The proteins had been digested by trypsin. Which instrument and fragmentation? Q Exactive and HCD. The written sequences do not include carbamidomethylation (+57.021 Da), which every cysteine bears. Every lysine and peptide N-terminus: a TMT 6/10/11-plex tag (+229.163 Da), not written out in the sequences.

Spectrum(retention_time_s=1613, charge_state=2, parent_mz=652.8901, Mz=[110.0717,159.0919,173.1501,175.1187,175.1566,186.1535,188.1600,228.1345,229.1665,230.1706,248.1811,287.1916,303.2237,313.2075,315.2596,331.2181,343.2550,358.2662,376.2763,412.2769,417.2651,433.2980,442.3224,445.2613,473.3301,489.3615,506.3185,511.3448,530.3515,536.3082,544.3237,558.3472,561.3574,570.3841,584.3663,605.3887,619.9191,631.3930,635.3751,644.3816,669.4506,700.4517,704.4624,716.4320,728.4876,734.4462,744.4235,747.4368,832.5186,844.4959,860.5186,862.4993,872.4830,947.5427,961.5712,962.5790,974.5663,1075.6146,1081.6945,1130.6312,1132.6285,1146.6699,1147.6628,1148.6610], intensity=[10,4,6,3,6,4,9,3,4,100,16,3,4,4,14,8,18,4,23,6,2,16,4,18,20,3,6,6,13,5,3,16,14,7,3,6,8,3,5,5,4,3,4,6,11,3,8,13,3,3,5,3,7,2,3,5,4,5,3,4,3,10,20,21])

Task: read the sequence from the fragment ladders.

For the precursor at m/z 652.8901 in charge state 2+, the neutral mass is 1303.766 Da.

The y-ion series, read from the C-terminus, with a start of 19.018 (water plus a proton):
y1 376.2763: +357.2585 = K(+229.16)
y2 433.2980: +57.0217 = G
y3 561.3574: +128.0594 = Q
y4 747.4368: +186.0794 = W
y5 860.5186: +113.0818 = L/I
y6 974.5663: +114.0477 = N
Remaining mass between the last y ion and MH+: 330.21 = T with the terminal +229.16

b ladder (N-terminus first), start = proton (1.007):
b1 331.2181: +330.2108 = T with the terminal +229.16
b2 445.2613: +114.0432 = N
b3 558.3472: +113.0859 = L/I
b4 744.4235: +186.0763 = W
b5 872.4830: +128.0595 = Q
How far from the last b ion to MH+ minus water? 414.28 = tentatively G + K(+229.16), order unknown

matched_peptide = TNLWQGK; calculated_mass = 1303.765 Da. Caveat: nothing in these steps tells L from I.

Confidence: 99%
Fragment assignments:
376.2763 → y1
433.2980 → y2
561.3574 → y3
747.4368 → y4
860.5186 → y5
974.5663 → y6
331.2181 → b1
445.2613 → b2
558.3472 → b3
744.4235 → b4
872.4830 → b5
358.2662 → y1-H2O
303.2237 → a1
417.2651 → a2
530.3515 → a3
716.4320 → a4
644.3816 → precursor-NH3++
159.0919 → immonium W
230.1706 → intact tag